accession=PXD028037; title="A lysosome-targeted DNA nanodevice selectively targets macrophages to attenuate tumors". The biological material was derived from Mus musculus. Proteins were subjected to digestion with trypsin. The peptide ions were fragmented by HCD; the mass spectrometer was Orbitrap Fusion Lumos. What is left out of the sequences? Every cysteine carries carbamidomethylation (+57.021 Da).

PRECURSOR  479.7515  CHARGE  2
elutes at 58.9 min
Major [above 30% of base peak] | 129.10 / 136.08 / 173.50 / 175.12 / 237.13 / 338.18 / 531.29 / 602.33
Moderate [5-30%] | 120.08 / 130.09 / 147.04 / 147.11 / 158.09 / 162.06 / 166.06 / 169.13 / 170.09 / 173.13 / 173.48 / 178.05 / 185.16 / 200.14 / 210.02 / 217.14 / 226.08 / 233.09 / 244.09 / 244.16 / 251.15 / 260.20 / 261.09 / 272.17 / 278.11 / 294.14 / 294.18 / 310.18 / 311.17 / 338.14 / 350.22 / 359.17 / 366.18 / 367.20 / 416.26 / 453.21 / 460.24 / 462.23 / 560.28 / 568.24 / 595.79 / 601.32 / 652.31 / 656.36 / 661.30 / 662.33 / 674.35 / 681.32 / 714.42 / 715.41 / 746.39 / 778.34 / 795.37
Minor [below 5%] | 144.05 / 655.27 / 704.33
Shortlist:
1) ENIADQLR - 0.99
Theoretical neutral mass: 957.4880 Da; Mass error: +0.5 ppm; Explained intensity: 19%; From protein: Golgb1 protein (Golgb1, B2RWW2); Location: 1221-1228; Protein's organism: Mus musculus; Neutral mass: 957.488 Da; Residues the ladder does not order: E1-N2, Q6-L7
Marked peaks: {"y1-NH3": 158.09, "y1": 175.12, "b2-H2O": 226.08, "b2": 244.09, "y3": 416.26, "y4": 531.29, "y5": 602.33, "y6": 715.41}
Apparently also in the isolation window: YNLDDYR, charge 2, m/z 479.72; its peaks: b2 278.11, y2 338.18, y3 453.21, y4 568.24, y5 681.32, y6 795.37